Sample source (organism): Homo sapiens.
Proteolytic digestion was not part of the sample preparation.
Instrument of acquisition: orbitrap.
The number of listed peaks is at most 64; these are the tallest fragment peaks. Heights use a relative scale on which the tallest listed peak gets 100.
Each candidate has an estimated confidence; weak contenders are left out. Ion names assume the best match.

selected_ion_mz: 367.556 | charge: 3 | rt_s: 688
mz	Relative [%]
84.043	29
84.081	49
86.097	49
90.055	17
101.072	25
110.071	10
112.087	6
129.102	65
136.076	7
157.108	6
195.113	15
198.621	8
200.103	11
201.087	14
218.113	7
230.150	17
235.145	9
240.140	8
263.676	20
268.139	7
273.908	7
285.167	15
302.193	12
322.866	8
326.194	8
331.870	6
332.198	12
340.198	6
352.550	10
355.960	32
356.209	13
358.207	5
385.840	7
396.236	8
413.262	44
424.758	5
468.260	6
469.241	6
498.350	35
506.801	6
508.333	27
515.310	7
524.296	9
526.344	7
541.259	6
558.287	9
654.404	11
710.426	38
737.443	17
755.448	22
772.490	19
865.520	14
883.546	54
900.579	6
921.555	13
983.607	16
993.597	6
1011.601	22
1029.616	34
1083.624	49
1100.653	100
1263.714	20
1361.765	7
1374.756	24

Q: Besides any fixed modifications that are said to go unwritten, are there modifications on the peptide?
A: No modifications to list.

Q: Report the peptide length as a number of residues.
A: Number of residues: 9.

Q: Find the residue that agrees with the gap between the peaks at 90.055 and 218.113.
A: Delta = 128.058; match: glutamine (Q) (residue mass 128.059).

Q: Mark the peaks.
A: [(84.04, "immonium Q-NH3"), (84.08, "immonium K-NH3"), (86.10, "immonium L/I"), (90.06, "y1"), (101.07, "immonium Q"), (112.09, "immonium R-NH3"), (198.62, "b3-NH3^2+"), (200.10, "y2-H2O"), (201.09, "y2-NH3"), (218.11, "y2"), (263.68, "b4^2+"), (268.14, "b2-NH3"), (285.17, "b2"), (340.20, "internal-QTK-H2O"), (358.21, "internal-QTK"), (396.24, "b3-NH3"), (413.26, "b3"), (498.35, "a4"), (508.33, "b4-H2O"), (526.34, "b4"), (558.29, "y5-NH3"), (654.40, "b5"), (737.44, "b6-H2O"), (755.45, "b6"), (883.55, "b7"), (983.61, "a8"), (993.60, "b8-H2O"), (1011.60, "b8"), (1100.65, "prec")]

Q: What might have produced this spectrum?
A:
1) RQKLQTKQA: 0.99

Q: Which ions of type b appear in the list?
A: b2, b3, b4, b5, b6, b7 and b8.